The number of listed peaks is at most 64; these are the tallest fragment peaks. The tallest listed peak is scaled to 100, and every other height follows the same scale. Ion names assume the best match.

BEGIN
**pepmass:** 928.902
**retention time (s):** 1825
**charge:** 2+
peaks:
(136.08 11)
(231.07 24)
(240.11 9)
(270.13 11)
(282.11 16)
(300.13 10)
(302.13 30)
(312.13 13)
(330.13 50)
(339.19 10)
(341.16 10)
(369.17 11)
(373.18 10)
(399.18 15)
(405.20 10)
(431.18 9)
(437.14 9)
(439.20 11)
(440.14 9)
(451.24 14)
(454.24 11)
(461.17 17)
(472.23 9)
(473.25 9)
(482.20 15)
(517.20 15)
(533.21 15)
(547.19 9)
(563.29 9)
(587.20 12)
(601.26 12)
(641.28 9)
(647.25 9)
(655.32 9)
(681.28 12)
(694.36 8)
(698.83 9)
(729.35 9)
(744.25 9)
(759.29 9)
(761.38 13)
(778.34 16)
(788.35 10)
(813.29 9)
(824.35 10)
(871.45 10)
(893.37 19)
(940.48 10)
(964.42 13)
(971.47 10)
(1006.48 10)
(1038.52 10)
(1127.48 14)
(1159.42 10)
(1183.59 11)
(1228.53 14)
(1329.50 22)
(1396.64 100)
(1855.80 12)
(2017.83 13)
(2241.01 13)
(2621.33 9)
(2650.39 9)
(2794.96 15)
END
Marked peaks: y8 (964.42), y9 +Y (1127.48), y10 +T (1228.53), y12 +PA (1396.64), y12 2+ (698.83), b2 +DD (231.07), b3 +V (330.13), b4 +M (461.17), b8 (893.37), y3-H2O (373.18), y11-H2O 2+ (641.28), a3 (302.13)
Candidates:
1. DDVMPATYCEIDLDKE - 90%
Formula: C78H121N17O31S2
Calculated mass: 1855.7856 Da
Share of listed intensity explained: 35%
Backbone bonds with an ion: 6 of 15
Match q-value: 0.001
Protein match: Transmembrane 9 superfamily member 3 (TM9SF3, Q9HD45)
Position in protein: 100-115
Organism: Homo sapiens
Measured neutral mass: 1855.789 Da

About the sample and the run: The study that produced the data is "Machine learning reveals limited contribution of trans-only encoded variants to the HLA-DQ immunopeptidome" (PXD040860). The sample derives from Homo sapiens. HLA-DQ-bound peptides were purified with an HLA-DQ-specific antibody from 16 HLA-homozygous B lymphoblastoid cell lines covering 14 frequent HLA-DQ molecules. The data were used to train and evaluate a peptide presentation predictor and to test whether trans-only HLA-DQ alpha/beta variants contribute to the HLA-DQ immunopeptidome. Each cell line's eluate was fractionated by reversed-phase HPLC, and each fraction was run separately. Recorded for this sample: run type: fraction series; strain: IHW09031; material: HLA-homozygous B lymphoblastoid cells; medium: RPMI with 15% fetal bovine serum and sodium pyruvate; extract: HLA-DQ-bound peptides (SPVL3 antibody affinity eluate); fraction: RP-HPLC fraction 22. Enzyme: none (no digestion step). Analysis was carried out on TripleTOF 5600.